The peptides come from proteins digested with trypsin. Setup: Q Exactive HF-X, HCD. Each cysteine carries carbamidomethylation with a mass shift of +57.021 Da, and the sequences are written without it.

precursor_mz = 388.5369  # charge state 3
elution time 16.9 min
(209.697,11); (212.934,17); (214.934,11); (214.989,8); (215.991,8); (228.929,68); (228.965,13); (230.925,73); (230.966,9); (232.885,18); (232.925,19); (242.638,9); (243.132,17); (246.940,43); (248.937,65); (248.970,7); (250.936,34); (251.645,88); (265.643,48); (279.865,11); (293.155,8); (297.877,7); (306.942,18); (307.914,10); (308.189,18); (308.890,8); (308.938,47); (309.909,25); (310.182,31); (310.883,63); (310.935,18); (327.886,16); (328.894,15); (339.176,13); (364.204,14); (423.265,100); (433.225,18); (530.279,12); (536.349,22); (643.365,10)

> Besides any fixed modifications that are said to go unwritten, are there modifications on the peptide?
Modified: yes (a heavy SILAC label on R2, phosphorylation on S4 and a heavy SILAC label on R9).

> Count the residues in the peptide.
It has 9 residues.

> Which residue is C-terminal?
R, that is, arginine.

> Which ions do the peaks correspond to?
310.182: y2 +ER[+6.0201]; 423.265: y3 +L; 536.349: y4 +L; 364.204: b3 +SR[+6.0201]N; 293.155: y2-NH3; 433.225: b4-H3PO4; 530.279: b5-H3PO4; 265.643: b5-H3PO4 2+; 643.365: b6-H3PO4

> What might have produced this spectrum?
SR[+6.0201]NS[+79.9663]PLLER[+6.0201]
Confidence in the match: 95%

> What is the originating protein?
Serine/threonine-protein kinase MARK2 (MARK2, Q7KZI7), residues 483 to 491.

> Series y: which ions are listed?
y2, y3 and y4.

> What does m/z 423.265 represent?
The peak at m/z 423.265 comes from y3, that is, the last 3 residues (LER), charge 1+.

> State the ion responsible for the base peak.
It is y3 at m/z 423.265: the last 3 residues (LER), charge 1+.